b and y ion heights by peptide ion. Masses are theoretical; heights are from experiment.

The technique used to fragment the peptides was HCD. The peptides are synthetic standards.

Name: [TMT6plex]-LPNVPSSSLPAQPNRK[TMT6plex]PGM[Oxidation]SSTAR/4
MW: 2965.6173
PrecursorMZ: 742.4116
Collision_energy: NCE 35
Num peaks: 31
175.119 13 y(1)
246.156 2 y(2)
343.254 65 b(1)
347.204 2 y(3)
434.236 6 y(4)
440.307 2 b(2)
521.268 3 y(5)
554.350 81 b(3)
614.998 16 y(15)(3+)
652.693 2 y(16)(3+)
653.418 100 b(4)
681.704 1 y(17)(3+)
710.714 1 y(18)(3+)
715.756 1 b(16)(3+)
772.076 15 y(20)(3+)
773.920 6 y(12)(2+)
822.377 2 y(8)
837.503 4 b(6)
837.949 2 y(13)(2+)
873.468 4 y(14)(2+)
875.464 4 y(23)(3+)
921.994 41 y(15)(2+)
924.535 4 b(7)
931.509 1 b(23)(3+)
978.536 3 y(16)(2+)
1011.567 17 b(8)
1022.052 4 y(17)(2+)
1065.568 4 y(18)(2+)
1109.084 7 y(19)(2+)
1124.651 7 b(9)
1157.610 20 y(20)(2+)

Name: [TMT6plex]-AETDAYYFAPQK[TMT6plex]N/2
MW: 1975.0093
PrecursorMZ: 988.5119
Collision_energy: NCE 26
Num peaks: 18
301.207 13 b(1)
430.250 25 b(2)
490.319 13 y(2)
531.298 10 b(3)
618.377 3 y(3)
646.325 81 b(4)
715.430 100 y(4)
717.362 24 b(5)
786.467 33 y(5)
880.425 27 b(6)
922.485 55 b(12)(2+)
933.536 21 y(6)
1043.488 15 b(7)
1096.599 12 y(7)
1190.557 11 b(8)
1259.662 3 y(8)
1261.594 17 b(9)
1330.699 8 y(9)

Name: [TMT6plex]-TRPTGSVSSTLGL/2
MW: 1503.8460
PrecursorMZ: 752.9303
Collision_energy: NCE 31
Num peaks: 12
189.123 8 y(2)
302.207 8 y(3)
487.319 4 b(2)
508.290 8 b(8)(2+)
551.806 19 b(9)(2+)
602.330 100 b(10)(2+)
658.872 77 b(11)(2+)
687.383 73 b(12)(2+)
928.541 4 b(7)
1015.573 4 b(8)
1102.605 8 b(9)
1203.653 15 b(10)

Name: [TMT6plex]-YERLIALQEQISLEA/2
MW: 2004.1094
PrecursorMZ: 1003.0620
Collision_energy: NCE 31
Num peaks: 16
219.098 7 y(2)
393.234 5 b(1)
522.276 5 b(2)
608.866 7 b(8)(2+)
673.388 22 b(9)(2+)
737.417 100 b(10)(2+)
793.959 52 b(11)(2+)
837.475 74 b(12)(2+)
894.017 21 b(13)(2+)
904.545 16 b(5)
958.538 50 b(14)(2+)
975.582 13 b(6)
1088.667 11 b(7)
1216.725 9 b(8)
1345.768 10 b(9)
1473.826 5 b(10)

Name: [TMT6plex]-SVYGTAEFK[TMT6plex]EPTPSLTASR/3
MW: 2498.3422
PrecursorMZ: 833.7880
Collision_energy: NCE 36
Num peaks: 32
175.119 7 y(1)
317.202 7 b(1)
333.188 2 y(3)
416.271 6 b(2)
434.236 1 y(4)
579.334 4 b(3)
636.355 2 b(4)
708.406 3 y(11)(2+)
721.408 7 b(9)(2+)
731.405 6 y(7)
737.403 3 b(5)
781.941 6 y(12)(2+)
785.930 16 b(10)(2+)
808.440 3 b(6)
832.452 1 y(8)
834.456 100 b(11)(2+)
846.462 2 y(13)(2+)
881.980 1 y(14)(2+)
884.980 5 b(12)(2+)
929.505 19 y(9)
932.504 1 y(15)(2+)
937.483 5 b(7)
961.015 3 y(16)(2+)
977.022 2 b(14)(2+)
1033.564 1 b(15)(2+)
1042.547 5 y(17)(2+)
1058.548 5 y(10)
1084.088 1 b(16)(2+)
1084.551 3 b(8)
1092.081 3 y(18)(2+)
1119.607 1 b(17)(2+)
1163.123 4 b(18)(2+)

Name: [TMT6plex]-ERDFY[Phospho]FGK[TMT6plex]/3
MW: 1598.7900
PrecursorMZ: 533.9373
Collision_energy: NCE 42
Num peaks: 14
258.161 19 b(2)(2+)
315.674 83 b(3)(2+)
359.213 18 b(1)
376.276 29 y(1)
389.208 20 b(4)(2+)
433.297 100 y(2)
510.723 24 b(5)(2+)
515.314 4 b(2)
580.366 59 y(3)
612.768 9 b(7)(2+)
630.341 11 b(3)
823.395 7 y(4)
970.464 11 y(5)
1224.529 3 b(7)

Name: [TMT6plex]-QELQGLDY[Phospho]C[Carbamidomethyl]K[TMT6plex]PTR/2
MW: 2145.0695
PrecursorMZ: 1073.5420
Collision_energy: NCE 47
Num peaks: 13
175.119 27 y(1)
276.167 3 y(2)
358.229 90 b(1)
373.219 26 y(3)
487.271 100 b(2)
600.355 24 b(3)
728.414 15 b(4)
730.477 5 y(4)
785.435 10 b(5)
890.508 3 y(5)
898.520 3 b(6)
1013.547 7 b(7)
1133.538 3 y(6)

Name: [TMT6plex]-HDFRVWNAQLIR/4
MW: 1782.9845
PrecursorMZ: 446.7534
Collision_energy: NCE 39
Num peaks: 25
175.119 77 y(1)
184.118 18 b(1)(2+)
201.147 2 y(3)(2+)
241.632 9 b(2)(2+)
262.480 7 b(4)(3+)
288.203 59 y(2)
315.166 1 b(3)(2+)
357.529 6 b(6)(3+)
367.229 19 b(1)
393.216 59 b(4)(2+)
395.544 7 b(7)(3+)
401.287 100 y(3)
419.223 5 b(8)(3+)
442.751 19 b(5)(2+)
482.256 76 b(2)
529.346 31 y(4)
535.790 29 b(6)(2+)
592.812 85 b(7)(2+)
600.383 10 y(5)
628.330 21 b(8)(2+)
629.324 8 b(3)
651.875 1 y(10)(2+)
692.360 5 b(9)(2+)
714.426 1 y(6)
884.494 2 b(5)

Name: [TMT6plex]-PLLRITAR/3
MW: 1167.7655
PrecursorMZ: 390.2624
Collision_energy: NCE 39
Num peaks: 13
175.119 100 y(1)
246.156 9 y(2)
308.698 2 y(5)(2+)
327.223 4 b(1)
347.204 28 y(3)
355.250 16 b(4)(2+)
365.240 7 y(6)(2+)
411.792 2 b(5)(2+)
421.782 5 y(7)(2+)
440.307 60 b(2)
460.288 30 y(4)
462.316 10 b(6)(2+)
553.391 12 b(3)